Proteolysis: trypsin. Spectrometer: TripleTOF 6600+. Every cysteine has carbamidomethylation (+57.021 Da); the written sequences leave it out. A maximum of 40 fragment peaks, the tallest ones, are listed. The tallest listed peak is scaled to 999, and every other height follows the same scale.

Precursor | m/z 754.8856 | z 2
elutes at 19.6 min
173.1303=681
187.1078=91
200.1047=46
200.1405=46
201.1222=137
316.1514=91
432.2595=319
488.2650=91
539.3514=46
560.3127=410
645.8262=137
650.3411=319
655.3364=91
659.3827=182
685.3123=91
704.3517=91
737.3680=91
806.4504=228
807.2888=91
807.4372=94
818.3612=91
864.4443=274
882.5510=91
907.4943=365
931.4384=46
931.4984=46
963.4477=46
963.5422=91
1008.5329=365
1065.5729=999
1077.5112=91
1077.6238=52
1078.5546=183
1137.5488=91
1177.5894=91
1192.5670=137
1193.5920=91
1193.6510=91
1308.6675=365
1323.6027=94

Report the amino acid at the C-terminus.
Leucine or isoleucine, symbol L/I.

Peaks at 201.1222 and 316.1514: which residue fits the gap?
Gap 115.0292: aspartate (D), residue mass 115.0269.

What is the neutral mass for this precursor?
It is 1507.757 Da, since (m/z − 1.00728) × 2 gives that value.

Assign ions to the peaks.
432.26 (y4), 560.31 (y5 +Q), 659.38 (y6 +V), 806.45 (y7 +F), 907.49 (y8 +T), 1008.53 (y9 +T), 1065.57 (y10 +G), 1193.65 (y11 +Q), 1308.67 (y12 +D), 201.12 (b2 +SI), 316.15 (b3 +D), 1077.51 (b10), 645.83 (y12-H2O++), 685.31 (b7-H2O), 931.44 (b9-H2O), 173.13 (a2)

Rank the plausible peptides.
#1 SIDQGTTFVQGSRL (prob. 99%)

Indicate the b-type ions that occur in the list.
b2, b3 and b10.

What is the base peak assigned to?
That peak, m/z 1065.5729, is y10: the last 10 residues (GTTFVQGSRL), charge 1+.